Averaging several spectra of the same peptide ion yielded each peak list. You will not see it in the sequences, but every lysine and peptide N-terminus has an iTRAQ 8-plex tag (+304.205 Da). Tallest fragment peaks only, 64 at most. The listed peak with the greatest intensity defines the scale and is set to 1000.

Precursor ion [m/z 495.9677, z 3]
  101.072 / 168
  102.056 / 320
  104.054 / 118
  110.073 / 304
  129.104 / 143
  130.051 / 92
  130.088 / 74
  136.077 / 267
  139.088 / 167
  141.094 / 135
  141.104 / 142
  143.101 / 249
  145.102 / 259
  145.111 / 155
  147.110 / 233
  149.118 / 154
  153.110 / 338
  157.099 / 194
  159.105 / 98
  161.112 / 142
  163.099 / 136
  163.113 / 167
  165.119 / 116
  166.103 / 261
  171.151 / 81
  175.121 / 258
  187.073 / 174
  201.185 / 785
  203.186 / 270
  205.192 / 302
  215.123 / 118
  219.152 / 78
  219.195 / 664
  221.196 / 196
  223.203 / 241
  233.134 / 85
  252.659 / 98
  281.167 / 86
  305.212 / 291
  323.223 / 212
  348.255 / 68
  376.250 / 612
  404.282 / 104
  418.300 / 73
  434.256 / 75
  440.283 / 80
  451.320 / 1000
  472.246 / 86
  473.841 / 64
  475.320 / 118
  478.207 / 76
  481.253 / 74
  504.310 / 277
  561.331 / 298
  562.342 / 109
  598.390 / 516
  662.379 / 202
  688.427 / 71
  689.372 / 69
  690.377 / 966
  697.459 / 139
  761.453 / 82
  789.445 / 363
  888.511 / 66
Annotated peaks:
immonium Q: 101.072
immonium E: 102.056
intact tag: 305.212
a1: 348.255
b1: 376.250
y1: 451.320
b2: 504.310
b3: 561.331
b3 iso1: 562.342
y2: 598.390
a4: 662.379
b4: 690.377
y3: 697.459
a5: 761.453
b5: 789.445
b6: 888.511
Assignment: AQGEVVFK (prob. 99%)
PTMs: only the fixed ones
Molecular formula: C54[13C]14H112N16[15N]2O18
Taxon: Escherichia coli
Order taken from the database: none

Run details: Species of origin: Escherichia coli. Ions fragmented via HCD.